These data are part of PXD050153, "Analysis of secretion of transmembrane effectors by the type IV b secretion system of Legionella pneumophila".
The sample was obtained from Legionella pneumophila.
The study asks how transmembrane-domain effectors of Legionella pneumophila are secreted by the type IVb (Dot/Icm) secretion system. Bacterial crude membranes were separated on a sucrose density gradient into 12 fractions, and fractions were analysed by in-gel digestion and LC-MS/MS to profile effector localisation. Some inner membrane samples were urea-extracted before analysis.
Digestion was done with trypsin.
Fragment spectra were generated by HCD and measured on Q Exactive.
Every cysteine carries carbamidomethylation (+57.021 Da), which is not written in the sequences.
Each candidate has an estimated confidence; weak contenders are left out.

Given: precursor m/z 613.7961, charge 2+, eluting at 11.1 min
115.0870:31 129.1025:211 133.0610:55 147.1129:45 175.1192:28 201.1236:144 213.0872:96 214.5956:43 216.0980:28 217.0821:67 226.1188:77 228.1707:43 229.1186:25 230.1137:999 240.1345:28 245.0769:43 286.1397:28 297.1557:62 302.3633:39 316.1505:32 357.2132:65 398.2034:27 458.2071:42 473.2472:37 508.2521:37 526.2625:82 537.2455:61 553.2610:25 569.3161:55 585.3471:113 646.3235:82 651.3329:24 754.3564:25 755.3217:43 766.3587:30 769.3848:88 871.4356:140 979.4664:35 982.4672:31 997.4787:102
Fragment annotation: 133.0610 -> y1; 230.1137 -> y2; 458.2071 -> y4; 769.3848 -> b7; 997.4787 -> b9; 213.0872 -> y2-NH3; 226.1188 -> b2-H2O; 979.4664 -> b9-H2O; 297.1557 -> int PAQ; 398.2034 -> int PAQT; 526.2625 -> int PAQTQ
Top hit: DKPAQTQPMPN
ID confidence: leaning, 65%
Precursor neutral mass: 1225.578 Da